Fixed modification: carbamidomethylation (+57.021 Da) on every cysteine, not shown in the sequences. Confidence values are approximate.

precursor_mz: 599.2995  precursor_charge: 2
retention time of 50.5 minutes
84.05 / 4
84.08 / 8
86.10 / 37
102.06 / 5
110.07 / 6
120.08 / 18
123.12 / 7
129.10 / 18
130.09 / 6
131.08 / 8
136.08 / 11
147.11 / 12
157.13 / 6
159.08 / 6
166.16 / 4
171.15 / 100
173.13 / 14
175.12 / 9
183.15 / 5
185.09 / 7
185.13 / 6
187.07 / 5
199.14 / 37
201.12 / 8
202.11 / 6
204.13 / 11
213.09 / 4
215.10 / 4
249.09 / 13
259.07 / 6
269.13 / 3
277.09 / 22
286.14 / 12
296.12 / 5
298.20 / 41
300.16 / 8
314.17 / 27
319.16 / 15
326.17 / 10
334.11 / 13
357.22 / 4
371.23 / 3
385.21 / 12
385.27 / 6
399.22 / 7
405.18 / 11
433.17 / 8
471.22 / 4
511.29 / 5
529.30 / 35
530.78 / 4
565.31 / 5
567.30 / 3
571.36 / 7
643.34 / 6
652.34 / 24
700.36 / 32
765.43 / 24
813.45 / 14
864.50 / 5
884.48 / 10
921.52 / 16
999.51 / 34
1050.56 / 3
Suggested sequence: M[Oxidation]EGVISYINR (0.99)
Modifications: oxidation on M1; Share of listed intensity explained: 30%; From protein: Uncharacterized protein (Esi_0016_0133, D7FLL6); Order not shown by the fragments: Y7-N9
Peak assignments:
84.05 / 4 E-H2O immonium
84.08 / 8 ?
86.10 / 37 L/I immonium
102.06 / 5 E immonium
110.07 / 6 ?
120.08 / 18 ?
123.12 / 7 ?
129.10 / 18 ?
130.09 / 6 ?
131.08 / 8 ?
136.08 / 11 Y immonium
147.11 / 12 ?
157.13 / 6 ?
159.08 / 6 ?
166.16 / 4 ?
171.15 / 100 ?
173.13 / 14 ?
175.12 / 9 y1+
183.15 / 5 ?
185.09 / 7 ?
185.13 / 6 ?
187.07 / 5 ?
199.14 / 37 ?
201.12 / 8 ?
202.11 / 6 ?
204.13 / 11 ?
213.09 / 4 b2-CH4SO+
215.10 / 4 ?
249.09 / 13 a2+
259.07 / 6 b2-H2O+
269.13 / 3 ?
277.09 / 22 b2+
286.14 / 12 EGV internal
296.12 / 5 ?
298.20 / 41 ?
300.16 / 8 ?
314.17 / 27 ?
319.16 / 15 ?
326.17 / 10 ?
334.11 / 13 b3+
357.22 / 4 GVIS internal
371.23 / 3 ?
385.21 / 12 ?
385.27 / 6 ?
399.22 / 7 EGVI internal
405.18 / 11 a4+
433.17 / 8 b4+
471.22 / 4 ?
511.29 / 5 ?
529.30 / 35 ?
530.78 / 4 ?
565.31 / 5 y4+
567.30 / 3 prec-CH4SO++
571.36 / 7 ?
643.34 / 6 ?
652.34 / 24 y5+
700.36 / 32 ?
765.43 / 24 y6+
813.45 / 14 ?
864.50 / 5 y7+
884.48 / 10 ?
921.52 / 16 y8+
999.51 / 34 ?
1050.56 / 3 y9+

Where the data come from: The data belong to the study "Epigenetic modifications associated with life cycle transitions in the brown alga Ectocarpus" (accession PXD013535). This sample is of Ectocarpus siliculosus origin. Experimental condition: strain: Ec32; material: histones from isolated nuclei; extract: acid-extracted histones, SDS-PAGE gel band, protease digest. Proteins were digested with trypsin. Recorded with HCD fragmentation (instrument: Q Exactive HF-X).